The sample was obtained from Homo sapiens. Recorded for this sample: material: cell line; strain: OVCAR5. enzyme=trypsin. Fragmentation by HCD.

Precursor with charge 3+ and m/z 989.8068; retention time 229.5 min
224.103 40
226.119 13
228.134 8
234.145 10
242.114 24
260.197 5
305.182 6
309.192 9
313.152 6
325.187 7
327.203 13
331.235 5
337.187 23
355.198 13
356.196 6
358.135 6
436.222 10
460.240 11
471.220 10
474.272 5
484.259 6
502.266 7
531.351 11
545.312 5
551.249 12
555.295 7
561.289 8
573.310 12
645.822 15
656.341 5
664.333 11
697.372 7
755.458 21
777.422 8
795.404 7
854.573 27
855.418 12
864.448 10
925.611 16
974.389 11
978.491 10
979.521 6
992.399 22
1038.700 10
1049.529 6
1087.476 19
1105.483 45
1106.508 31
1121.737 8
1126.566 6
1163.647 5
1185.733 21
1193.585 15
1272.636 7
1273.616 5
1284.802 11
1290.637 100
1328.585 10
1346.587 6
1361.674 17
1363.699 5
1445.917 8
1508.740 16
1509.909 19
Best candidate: EAGC[Carbamidomethyl]SSETGLLPGSIFAPSGANSLLDMASK (0.99)
Modifications: carbamidomethylation on C4
Molecular formula: C125H203N33O46S2
Backbone bonds with an ion: 16 of 29
Source protein: Pre-mRNA-splicing factor CWC25 homolog (CWC25, Q9NXE8)
Protein positions: 104-133
Taxon: Homo sapiens
Order taken from the database: E1-L10, P12-S14, S19-G20, S29-K30
Assignments: y2 (234.145), y3 (305.182), y4 (436.222), y5 (551.249), y6 (664.333), y7 (777.422), y8 (864.448), y9 (978.491), y10 (1049.529), y12 (1193.585), y13 (1290.637), y13(2+) (645.822), y14 (1361.674), y15 (1508.740), b10 (992.399), b11 (1105.483), b14 (1346.587), y13-H2O (1272.636), y13-NH3 (1273.616), b10-H2O (974.389), b11-H2O (1087.476), b14-H2O (1328.585), int PGS-H2O (224.103), int PGS (242.114), int APSG (313.152), int LPGS (355.198), int PGSIF (502.266)